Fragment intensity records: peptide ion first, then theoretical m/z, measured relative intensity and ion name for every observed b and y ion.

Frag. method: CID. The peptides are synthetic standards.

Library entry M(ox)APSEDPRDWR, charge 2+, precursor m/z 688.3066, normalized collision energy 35
219.080 1 b2
316.133 1 b3
361.198 100 y2
365.193 9 y5^2
403.165 1 b4
476.225 1 y3
487.228 1 y7^2
508.211 1 b9^2
532.207 2 b5
579.270 8 y9^2
601.251 1 b10^2
614.789 2 y10^2
632.326 1 y4
647.234 37 b6
729.379 75 y5
744.287 1 b7
844.406 3 y6
900.388 1 b8
973.449 1 y7
1015.415 94 b9
1060.481 1 y8
1157.533 1 y9
1201.494 2 b10
1228.571 1 y10

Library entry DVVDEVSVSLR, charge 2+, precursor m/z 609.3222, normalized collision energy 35
175.119 3 y1
215.103 22 b2
288.203 24 y2
314.171 16 b3
375.235 98 y3
429.198 8 b4
452.740 2 y8^2
474.303 41 y4
502.275 53 y9^2
551.809 7 y10^2
558.241 40 b5
561.336 100 y5
657.309 59 b6
660.404 44 y6
744.341 29 b7
789.446 26 y7
843.409 35 b8
904.473 68 y8
930.441 17 b9
1003.542 57 y9
1043.526 3 b10
1102.610 1 y10

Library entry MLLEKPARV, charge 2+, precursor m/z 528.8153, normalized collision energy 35
245.132 30 b2
274.187 1 y2
285.690 9 y5^2
308.180 1 b5^2
345.224 2 y3
350.211 2 y6^2
358.216 20 b3
392.225 1 b7^2
406.753 89 y7^2
442.277 100 y4
463.295 31 y8^2
470.276 17 b8^2
487.258 17 b4
570.372 58 y5
615.353 3 b5
699.415 58 y6
712.406 1 b6
783.443 1 b7
812.499 46 y7
925.583 4 y8
939.544 1 b8

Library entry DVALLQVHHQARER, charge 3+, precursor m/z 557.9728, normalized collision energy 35
175.119 2 y1
215.103 8 b2
266.154 1 y4^2
286.140 9 b3
304.162 1 y2
330.183 1 y5^2
399.224 9 b4
438.751 1 b8^2
460.263 1 y3
467.242 7 y7^2
512.308 3 b5
516.776 8 y8^2
531.300 2 y4
571.309 1 b10^2
580.805 11 y9^2
606.828 1 b11^2
637.347 48 y10^2
640.366 1 b6
684.878 1 b12^2
693.889 34 y11^2
729.408 100 y12^2
739.435 1 b7
749.400 5 b13^2
796.417 1 y6
876.494 1 b8
933.476 1 y7
1013.553 1 b9
1212.648 1 b11

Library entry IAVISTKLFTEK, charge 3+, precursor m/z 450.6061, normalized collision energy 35
147.113 1 y1
185.128 8 b2
189.105 1 y3^2
262.639 1 y4^2
276.155 1 y2
284.197 2 b3
319.181 1 y5^2
357.231 1 b7^2
377.203 1 y3
383.229 1 y6^2
397.281 1 b4
413.773 1 b8^2
433.753 1 y7^2
477.269 7 y8^2
484.313 1 b5
487.308 1 b9^2
524.271 1 y4
533.811 10 y9^2
537.832 1 b10^2
583.345 100 y10^2
585.361 1 b6
602.353 1 b11^2
618.864 29 y11^2
637.356 1 y5
713.456 1 b7
765.451 1 y6
826.540 1 b8
866.498 1 y7
953.530 1 y8
973.608 1 b9
1066.614 1 y9

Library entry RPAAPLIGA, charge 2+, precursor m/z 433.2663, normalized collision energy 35
147.076 25 y2
247.148 1 b5^2
254.161 3 b2
260.160 17 y3
303.690 3 b6^2
325.198 1 b3
360.232 67 b7^2
373.245 1 y4
388.742 100 b8^2
396.235 15 b4
470.297 14 y5
493.288 1 b5
541.334 1 y6
606.372 55 b6
612.372 1 y7
709.424 1 y8
719.456 84 b7
776.478 6 b8

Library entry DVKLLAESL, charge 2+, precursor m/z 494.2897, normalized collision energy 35
215.103 18 b2
219.134 52 y2
285.186 1 b5^2
343.198 6 b3
348.177 15 y3
385.226 3 b7^2
387.242 1 y7^2
419.214 76 y4
428.742 30 b8^2
436.776 3 y8^2
456.282 9 b4
532.298 9 y5
569.366 100 b5
640.403 28 b6
645.382 17 y6
769.445 73 b7
773.477 50 y7
856.477 34 b8
872.545 1 y8

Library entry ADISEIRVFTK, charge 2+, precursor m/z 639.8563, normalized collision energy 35
187.071 1 b2
248.160 5 y2
300.155 1 b3
325.703 1 y5^2
382.245 1 y6^2
387.187 1 b4
395.229 3 y3
446.766 1 y7^2
490.282 8 y8^2
494.297 4 y4
516.230 3 b5
516.280 3 b9^2
546.824 100 y9^2
566.803 1 b10^2
604.338 4 y10^2
629.314 2 b6
650.398 6 y5
763.482 11 y6
785.415 4 b7
884.484 7 b8
892.525 7 y7
979.557 13 y8
1031.552 14 b9
1092.641 2 y9
1132.600 11 b10
1207.668 1 y10

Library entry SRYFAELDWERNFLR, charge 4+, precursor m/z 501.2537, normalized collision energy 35
175.119 2 y1
204.106 1 b3^2
218.139 1 y3^2
244.140 2 b2
275.161 1 y4^2
277.640 1 b4^2
278.824 1 y6^3
288.203 3 y2
313.158 18 b5^2
340.851 6 y7^3
353.211 5 y5^2
377.680 25 b6^2
379.193 10 y8^3
407.204 4 b3
416.888 44 y9^3
434.222 42 b7^2
435.271 5 y3
483.581 28 y11^3
485.233 4 b11^3
491.735 5 b8^2
523.248 2 b12^3
532.604 2 y12^3
549.314 3 y4
554.272 12 b4
568.286 77 y8^2
572.271 2 b13^3
584.775 5 b9^2
586.958 3 y13^3
624.828 69 y9^2
625.309 100 b5
649.296 3 b10^2
689.349 40 y10^2
705.415 1 y5
724.868 13 y11^2
727.347 1 b11^2
754.352 22 b6
784.368 2 b12^2
798.402 1 y12^2
834.458 1 y6
857.902 1 b13^2
867.436 2 b7
957.984 1 y14^2
982.463 1 b8
1168.542 1 b9

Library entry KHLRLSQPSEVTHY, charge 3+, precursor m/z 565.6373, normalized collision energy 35
182.081 6 y1
190.126 1 b3^2
260.132 1 y4^2
266.161 4 b2
268.177 1 b4^2
319.140 25 y2
324.653 2 y5^2
324.719 2 b5^2
368.169 25 y6^2
368.235 25 b6^2
379.245 2 b3
416.695 52 y7^2
420.188 15 y3
432.264 90 b7^2
480.725 13 y8^2
480.791 13 b8^2
519.256 17 y4
535.346 3 b4
580.783 9 y10^2
588.828 22 b10^2
638.362 25 b11^2
648.299 16 y5
648.430 16 b5
658.833 21 y11^2
688.886 84 b12^2
715.375 100 y12^2
735.331 42 y6
735.462 42 b6
757.415 37 b13^2
832.384 92 y7
863.521 31 b7
960.442 1 y8
960.574 1 b8
1047.474 2 y9
1047.606 2 b9
1160.558 2 y10
1176.648 1 b10
1275.717 1 b11
1316.659 1 y11
1376.765 1 b12